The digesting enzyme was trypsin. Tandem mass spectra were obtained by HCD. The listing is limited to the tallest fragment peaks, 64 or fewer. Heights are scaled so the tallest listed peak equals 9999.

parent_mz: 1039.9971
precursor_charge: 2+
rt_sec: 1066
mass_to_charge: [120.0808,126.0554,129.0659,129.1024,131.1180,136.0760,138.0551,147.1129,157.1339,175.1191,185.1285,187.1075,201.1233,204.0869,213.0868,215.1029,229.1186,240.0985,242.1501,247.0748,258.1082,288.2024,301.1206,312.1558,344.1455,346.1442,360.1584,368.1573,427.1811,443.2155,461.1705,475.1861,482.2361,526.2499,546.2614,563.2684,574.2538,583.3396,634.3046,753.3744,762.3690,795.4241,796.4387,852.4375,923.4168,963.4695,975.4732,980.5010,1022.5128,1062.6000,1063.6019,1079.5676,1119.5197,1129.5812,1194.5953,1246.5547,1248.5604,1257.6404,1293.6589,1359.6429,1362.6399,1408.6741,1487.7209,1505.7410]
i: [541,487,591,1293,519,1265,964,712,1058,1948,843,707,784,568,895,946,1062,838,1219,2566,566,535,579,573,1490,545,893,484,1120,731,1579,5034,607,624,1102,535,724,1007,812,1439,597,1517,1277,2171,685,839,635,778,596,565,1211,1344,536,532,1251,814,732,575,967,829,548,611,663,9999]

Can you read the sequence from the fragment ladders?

Neutral precursor mass: 2077.980 Da, from m/z 1039.9971 at charge 2+.

Stepping through the y ions from the C-terminus, beginning from water plus a proton (19.018):
y1 147.1129: +128.0951 = K
y(n) 583.3396: +436.2267 = a stretch that the mass alone does not identify
y(n) 795.4241: +212.0845 = tentatively D + P, order unknown
y(n) 852.4375: +57.0134 = G
y(n) 980.5010: +128.0635 = Q
y(n) 1079.5676: +99.0666 = V
y(n) 1194.5953: +115.0277 = D
y(n) 1293.6589: +99.0636 = V
y(n) 1408.6741: +115.0152 = D
y(n) 1505.7410: +97.0669 = P
Beyond the last y ion, up to the whole peptide (MH+): 573.25 = a stretch that the mass alone does not identify

b ladder (N-terminus first), start = proton (1.007):
b2 247.0748: +246.0675 = tentatively D + M, order unknown
b3 360.1584: +113.0836 = L/I
b4 475.1861: +115.0277 = D
b5 574.2538: +99.0677 = V

From these steps alone: [gap 246.0675]LDVPDVDVQG[gap 212.0845][gap 436.2267]K. Any L could be I.

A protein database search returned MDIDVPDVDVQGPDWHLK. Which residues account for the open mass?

Gap 246.0675 -> MD (246.067)
Gap 212.0845 -> PD (212.080)
Gap 436.2267 -> WHL (436.222)
Calculated mass 2077.978 Da; observed 2077.980 Da.

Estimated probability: 99%
Ion assignments:
ion	m/z
y1	147.1129
y4	583.3396
y6	795.4241
y7	852.4375
y8	980.5010
y9	1079.5676
y10	1194.5953
y11	1293.6589
y12	1408.6741
y13	1505.7410
y13²⁺	753.3744
b2	247.0748
b3	360.1584
b4	475.1861
b5	574.2538
y1-H2O	129.1024
y8-NH3	963.4695
y13-H2O	1487.7209
a5	546.2614
int. DV-CO	187.1075
int. DI-CO	201.1233
int. PD	213.0868
int. DV	215.1029
int. DI	229.1186
int. DVP	312.1558
int. DID	344.1455
int. DVPD	427.1811
int. DIDV	443.2155
int. PDVDV	526.2499